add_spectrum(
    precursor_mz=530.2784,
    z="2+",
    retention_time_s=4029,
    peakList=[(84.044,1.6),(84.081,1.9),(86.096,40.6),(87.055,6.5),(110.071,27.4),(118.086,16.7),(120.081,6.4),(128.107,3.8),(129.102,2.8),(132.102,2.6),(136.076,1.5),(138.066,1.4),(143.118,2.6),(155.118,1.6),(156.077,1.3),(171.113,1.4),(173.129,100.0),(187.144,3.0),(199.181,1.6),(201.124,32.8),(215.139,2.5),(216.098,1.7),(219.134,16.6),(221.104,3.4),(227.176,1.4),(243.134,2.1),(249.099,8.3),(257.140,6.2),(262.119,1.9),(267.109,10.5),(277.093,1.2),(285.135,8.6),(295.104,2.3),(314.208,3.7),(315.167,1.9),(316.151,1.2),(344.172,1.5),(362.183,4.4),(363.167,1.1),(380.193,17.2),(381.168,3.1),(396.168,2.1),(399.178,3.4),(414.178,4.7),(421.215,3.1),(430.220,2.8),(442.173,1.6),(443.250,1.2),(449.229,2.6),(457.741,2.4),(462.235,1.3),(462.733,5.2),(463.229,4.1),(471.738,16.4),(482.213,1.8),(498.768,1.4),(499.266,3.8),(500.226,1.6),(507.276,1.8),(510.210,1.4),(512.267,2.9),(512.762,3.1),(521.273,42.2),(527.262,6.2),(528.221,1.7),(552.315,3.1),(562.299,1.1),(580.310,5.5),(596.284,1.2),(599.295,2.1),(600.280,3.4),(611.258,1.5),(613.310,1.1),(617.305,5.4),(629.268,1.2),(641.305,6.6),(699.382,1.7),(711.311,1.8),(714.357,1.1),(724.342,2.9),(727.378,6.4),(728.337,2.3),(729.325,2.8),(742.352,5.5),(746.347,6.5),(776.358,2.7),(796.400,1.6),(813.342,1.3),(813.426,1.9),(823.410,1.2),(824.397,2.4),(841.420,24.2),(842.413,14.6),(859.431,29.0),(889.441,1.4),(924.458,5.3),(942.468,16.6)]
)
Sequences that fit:
  SLLEHFNTV - firm
Mods: none; Chemical formula: C48H74N12O15; Calculated mass: 1058.5397 Da; Mass error: +2.4 ppm; Explained intensity: 86%; Protein: Zinc finger transcription factor Trps1 (TRPS1, Q9UHF7); Position in protein: 706-714; Protein's organism: Homo sapiens; Observed mass: 1058.542 Da; Order not fixed by the main ion series: S1-L2
Peak identities:
  84.044 Imm-E-H2O
  86.096 Imm-L/I
  87.055 Imm-N
  110.071 Imm-H
  118.086 y1
  120.081 Imm-F
  173.129 a2
  199.181 int(LL-CO)
  201.124 b2
  215.139 int(LE-CO)
  216.098 int(NT)
  219.134 y2
  227.176 int(LL)
  243.134 int(LE)
  249.099 int(EH-H2O)
  257.140 int(HF-CO)
  262.119 int(FN)
  267.109 int(EH)
  285.135 int(HF)
  314.208 b3
  315.167 y3-H2O
  316.151 y3-NH3
  362.183 int(LEH-H2O)
  363.167 int(FNT)
  380.193 int(LEH)
  396.168 int(EHF-H2O)
  399.178 int(HFN)
  414.178 int(EHF)
  421.215 b7++
  430.220 y7++
  443.250 b4
  462.235 y4-H2O
  462.733 b8-H2O++
  463.229 b8-NH3++
  471.738 b8++
  500.226 int(HFNT)
  521.273 prec-H2O++
  527.262 int(LEHF)
  528.221 int(EHFN)
  552.315 a5
  562.299 b5-H2O
  580.310 b5
  599.295 y5-H2O
  600.280 y5-NH3
  617.305 y5
  699.382 a6
  727.378 b6
  728.337 y6-H2O
  729.325 y6-NH3
  746.347 y6
  813.426 a7
  823.410 b7-H2O
  824.397 b7-NH3
  841.420 b7
  842.413 y7-NH3
  859.431 y7
  924.458 b8-H2O
  942.468 b8

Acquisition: The sample material stems from Homo sapiens. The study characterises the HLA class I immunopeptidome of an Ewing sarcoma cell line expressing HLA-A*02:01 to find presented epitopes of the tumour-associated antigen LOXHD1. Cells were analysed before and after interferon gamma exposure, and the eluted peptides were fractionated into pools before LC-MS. Experimental condition: run type: fraction series; strain: SK-N-MC expressing HLA-A*02:01; material: cells; health: Ewing sarcoma; treatment: interferon gamma; dose: 100 IU/mL; time: 24 h; extract: HLA class I peptides (bb7.2 immunoprecipitation); fraction: 3. The spectra come from peptides that were not subjected to protease digestion. Spectra were acquired by HCD fragmentation; the instrument was Orbitrap Fusion.